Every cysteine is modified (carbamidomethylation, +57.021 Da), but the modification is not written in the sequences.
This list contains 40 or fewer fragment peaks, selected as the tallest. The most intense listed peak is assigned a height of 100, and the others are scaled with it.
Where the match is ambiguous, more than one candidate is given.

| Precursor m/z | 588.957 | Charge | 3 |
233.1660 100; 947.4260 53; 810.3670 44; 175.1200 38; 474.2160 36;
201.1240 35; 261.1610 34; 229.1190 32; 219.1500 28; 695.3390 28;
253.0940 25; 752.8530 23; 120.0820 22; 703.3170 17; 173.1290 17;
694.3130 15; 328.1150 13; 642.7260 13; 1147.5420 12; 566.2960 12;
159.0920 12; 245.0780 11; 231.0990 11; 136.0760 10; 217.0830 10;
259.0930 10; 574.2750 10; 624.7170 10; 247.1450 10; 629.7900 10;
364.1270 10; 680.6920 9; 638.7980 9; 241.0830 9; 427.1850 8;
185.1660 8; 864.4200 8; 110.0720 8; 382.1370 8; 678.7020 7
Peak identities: 233.1660 [a2] | 947.4260 [y7] | 810.3670 [y6] | 175.1200 [y1] | 474.2160 [y7++] | 201.1240 [internal SI] | 261.1610 [b2] | 229.1190 [internal VE] | 219.1500 [internal FV-CO] | 695.3390 [y5] | 253.0940 [internal HD] | 752.8530 [y12++] | 120.0820 [Imm-F] | 703.3170 [y11++] | 173.1290 [internal SI-CO] | 694.3130 [y11-H2O++] | 1147.5420 [y9] | 566.2960 [y4] | 245.0780 [internal DE] | 231.0990 [internal EE-CO] | 136.0760 [Imm-Y] | 217.0830 [internal ES] | 259.0930 [internal EE] | 574.2750 [y9++] | 247.1450 [internal FV] | 629.7900 [y10-H2O++] | 364.1270 [internal HDE-H2O] | 638.7980 [y10++] | 241.0830 [internal EE-H2O] | 110.0720 [Imm-H] | 382.1370 [internal HDE]
Top hit: LFVEESIHDEYVER
Confidence: near certain
Mods: none | Molecular formula: C79H117N19O27 | Monoisotopic mass: 1763.8366 Da | Matched intensity: 89% | Species: Mytilus galloprovincialis

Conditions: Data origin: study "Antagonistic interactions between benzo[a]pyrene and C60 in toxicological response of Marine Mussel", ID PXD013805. Sample from Mytilus galloprovincialis. Marine mussels were exposed for 3 days to benzo[a]pyrene, fullerene (nC60) or mixtures of benzo[a]pyrene with 1 mg/L nC60, against a DMSO vehicle control, to study the interaction of the two contaminants. Label-free shotgun proteomics of digestive gland tissue (3 pooled mussels per replicate) was used alongside DNA damage biomarkers and chemical uptake measurements. Digestive gland homogenised in RIPA buffer; 100 µg protein digested by FASP with trypsin, STAGE-tip cleanup; nano RSLC separation, positive ESI on Orbitrap Velos Pro, data-dependent top-10 CID, label-free. Conditions of this sample: material: digestive gland. Proteins were proteolysed with trypsin. Analysis was carried out on LTQ Orbitrap Velos.